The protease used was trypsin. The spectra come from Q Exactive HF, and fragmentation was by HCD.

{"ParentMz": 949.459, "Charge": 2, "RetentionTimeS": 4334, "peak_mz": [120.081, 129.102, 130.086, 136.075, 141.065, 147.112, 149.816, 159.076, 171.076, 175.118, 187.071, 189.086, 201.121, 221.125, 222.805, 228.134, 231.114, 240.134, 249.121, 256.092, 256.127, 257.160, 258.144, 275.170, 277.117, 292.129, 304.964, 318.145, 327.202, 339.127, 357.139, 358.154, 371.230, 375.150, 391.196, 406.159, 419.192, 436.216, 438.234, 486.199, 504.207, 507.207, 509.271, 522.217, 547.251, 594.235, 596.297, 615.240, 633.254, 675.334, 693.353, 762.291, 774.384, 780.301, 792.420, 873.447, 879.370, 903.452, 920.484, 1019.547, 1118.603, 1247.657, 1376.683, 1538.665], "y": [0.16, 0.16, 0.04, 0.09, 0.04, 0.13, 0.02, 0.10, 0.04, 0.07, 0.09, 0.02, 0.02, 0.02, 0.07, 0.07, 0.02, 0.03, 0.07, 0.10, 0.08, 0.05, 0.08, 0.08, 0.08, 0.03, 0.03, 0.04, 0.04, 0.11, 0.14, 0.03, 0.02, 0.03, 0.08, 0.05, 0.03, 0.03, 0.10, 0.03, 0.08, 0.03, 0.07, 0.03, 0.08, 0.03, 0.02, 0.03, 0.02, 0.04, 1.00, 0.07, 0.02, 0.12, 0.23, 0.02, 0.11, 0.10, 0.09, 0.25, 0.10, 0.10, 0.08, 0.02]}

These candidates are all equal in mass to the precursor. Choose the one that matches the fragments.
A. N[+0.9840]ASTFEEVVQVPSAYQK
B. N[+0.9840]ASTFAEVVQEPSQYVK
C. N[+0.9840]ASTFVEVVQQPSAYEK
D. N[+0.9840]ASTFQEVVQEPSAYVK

A, which is N[+0.9840]ASTFEEVVQVPSAYQK.

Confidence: very high
Interpreted peaks:
- y1, 147.11
- y2, 275.17
- y3, 438.23
- y4, 509.27
- y5, 596.30
- y6, 693.35
- y7, 792.42
- y8, 920.48
- y9, 1019.55
- y10, 1118.60
- y11, 1247.66
- y12, 1376.68
- b2, 187.07
- b4, 375.15
- b5, 522.22
- b7, 780.30
- b8, 879.37
- y1-H2O, 129.10
- y1-NH3, 130.09
- y2-H2O, 257.16
- y2-NH3, 258.14
- y6-H2O, 675.33
- y8-NH3, 903.45
- b3-H2O, 256.09
- b4-H2O, 357.14
- b5-H2O, 504.21
- b6-H2O, 633.25
- b7-H2O, 762.29
- a2, 159.08
- int(ST-H2O), 171.08
- int(ST), 189.09
- int(TF-CO), 221.13
- int(VQ), 228.13
- int(TF-H2O), 231.11
- int(TF), 249.12
- int(PSA), 256.13
- int(FE), 277.12
- int(YQ), 292.13
- int(VVQ), 327.20
- int(FEE), 406.16
- int(PSAY), 419.19
- int(TFEE), 507.21
- int(PSAYQ), 547.25
- F immonium, 120.08
- Y immonium, 136.08